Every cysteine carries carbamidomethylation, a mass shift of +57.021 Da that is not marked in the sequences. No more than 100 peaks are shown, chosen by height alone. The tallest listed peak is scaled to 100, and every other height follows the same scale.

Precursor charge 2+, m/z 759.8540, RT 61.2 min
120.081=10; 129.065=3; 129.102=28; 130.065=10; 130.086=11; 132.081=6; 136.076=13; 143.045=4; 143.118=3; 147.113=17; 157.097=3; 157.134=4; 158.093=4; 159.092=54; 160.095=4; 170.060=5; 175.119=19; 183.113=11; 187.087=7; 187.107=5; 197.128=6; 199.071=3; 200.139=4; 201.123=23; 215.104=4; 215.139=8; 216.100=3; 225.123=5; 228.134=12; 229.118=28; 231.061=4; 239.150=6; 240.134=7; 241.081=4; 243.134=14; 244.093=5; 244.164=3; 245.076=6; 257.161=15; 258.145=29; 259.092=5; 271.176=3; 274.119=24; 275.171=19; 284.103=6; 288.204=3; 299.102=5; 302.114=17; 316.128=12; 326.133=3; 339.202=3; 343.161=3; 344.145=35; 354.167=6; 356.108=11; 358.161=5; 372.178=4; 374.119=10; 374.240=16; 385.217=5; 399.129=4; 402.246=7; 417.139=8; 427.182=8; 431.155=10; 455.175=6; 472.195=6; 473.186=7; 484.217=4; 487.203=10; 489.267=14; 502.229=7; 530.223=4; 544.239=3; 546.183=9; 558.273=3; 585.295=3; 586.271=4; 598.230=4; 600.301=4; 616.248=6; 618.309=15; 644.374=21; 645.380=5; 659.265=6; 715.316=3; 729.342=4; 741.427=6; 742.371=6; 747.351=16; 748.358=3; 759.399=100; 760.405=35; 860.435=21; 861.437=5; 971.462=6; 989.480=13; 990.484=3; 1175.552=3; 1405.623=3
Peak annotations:
129.102  y1-H2O
130.086  y1-NH3
147.113  y1
159.092  imm. W
160.095  imm. W M+1
201.123  a2
229.118  b2
257.161  y2-H2O
258.145  y2-NH3
275.171  y2
326.133  b3-H2O
343.161  internal DVQ
344.145  b3
354.167  internal ELE-H2O
356.108  internal EED-H2O
372.178  internal ELE
374.119  internal EED
374.240  y3
417.139  internal DDW
431.155  internal DWE
473.186  internal EEDV
487.203  internal LEED
489.267  y4
502.229  a4
530.223  b4
544.239  internal DWEL
546.183  internal DDWE
600.301  y5-H2O
618.309  y5
659.265  b5
729.342  y6-H2O
747.351  y6
748.358  y6 M+1
860.435  y7
861.437  y7 M+1
971.462  y8-H2O
989.480  y8
990.484  y8 M+1
1175.552  y9
1405.623  y11
Putative IDs:
  IDDWELEEDVQK: confident, 99%
Modifications: none | Molecular formula: C66H99N15O26 | Bond coverage: 11 of 11 | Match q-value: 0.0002 | Taxon: Treponema denticola | Neutral mass: 1517.693 Da | Residues whose order the peaks leave open: none

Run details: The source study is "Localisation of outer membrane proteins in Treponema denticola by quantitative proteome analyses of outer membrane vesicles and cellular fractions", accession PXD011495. The biological source of the sample is Treponema denticola ATCC 35405. Sample details: strain: ATCC 35405. Proteins were digested with trypsin. These spectra were measured on Q Exactive.